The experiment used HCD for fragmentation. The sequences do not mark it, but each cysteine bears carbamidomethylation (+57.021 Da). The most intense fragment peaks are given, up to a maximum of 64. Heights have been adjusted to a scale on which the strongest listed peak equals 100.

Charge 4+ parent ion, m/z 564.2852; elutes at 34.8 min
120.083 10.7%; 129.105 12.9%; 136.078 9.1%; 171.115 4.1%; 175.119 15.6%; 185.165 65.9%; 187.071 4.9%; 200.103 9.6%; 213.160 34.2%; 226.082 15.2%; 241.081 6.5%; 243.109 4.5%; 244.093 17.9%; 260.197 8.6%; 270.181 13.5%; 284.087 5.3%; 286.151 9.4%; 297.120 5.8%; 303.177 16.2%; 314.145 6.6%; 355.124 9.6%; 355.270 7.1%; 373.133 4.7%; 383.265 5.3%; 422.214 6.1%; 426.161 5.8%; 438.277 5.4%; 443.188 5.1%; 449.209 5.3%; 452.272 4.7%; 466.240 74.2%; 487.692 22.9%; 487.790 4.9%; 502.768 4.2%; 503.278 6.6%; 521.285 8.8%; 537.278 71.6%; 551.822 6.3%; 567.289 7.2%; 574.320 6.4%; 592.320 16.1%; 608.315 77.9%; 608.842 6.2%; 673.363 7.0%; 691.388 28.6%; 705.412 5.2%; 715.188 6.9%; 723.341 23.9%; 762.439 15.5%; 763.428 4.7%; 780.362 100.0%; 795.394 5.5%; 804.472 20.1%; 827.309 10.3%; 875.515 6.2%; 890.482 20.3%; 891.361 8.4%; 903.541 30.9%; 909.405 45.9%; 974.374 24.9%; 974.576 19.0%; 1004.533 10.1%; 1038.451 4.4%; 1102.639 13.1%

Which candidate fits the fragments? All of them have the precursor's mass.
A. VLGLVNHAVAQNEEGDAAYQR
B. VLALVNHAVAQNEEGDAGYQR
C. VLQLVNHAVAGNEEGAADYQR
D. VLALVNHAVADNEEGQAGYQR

Result: A, VLGLVNHAVAQNEEGDAAYQR. Ion matches (b and y): 21 for A, 4 for B, 16 for C and 4 for D.

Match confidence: 0.99
Annotated peaks: {"780.36": "y7", "608.32": "y5", "466.24": "y3", "537.28": "y4", "185.17": "a2", "909.41": "y8", "213.16": "b2", "903.54": "b9", "723.34": "y6", "804.47": "b8", "974.58": "b10", "244.09": "int. NE", "303.18": "y2", "175.12": "y1", "226.08": "int. NE-H2O", "270.18": "b3", "1102.64": "b11", "200.10": "int. AQ", "355.12": "int. NEE-H2O", "286.15": "y2-NH3", "136.08": "immonium Y", "355.27": "a4", "673.36": "b13^2", "314.15": "int. AQN", "551.82": "b11^2", "608.84": "b12^2", "422.21": "int. VNHA", "449.21": "y3-NH3", "383.27": "b4", "443.19": "int. AQNE", "487.79": "b10^2", "187.07": "int. EG", "452.27": "b9^2", "373.13": "int. NEE", "243.11": "int. QN", "1038.45": "y9"}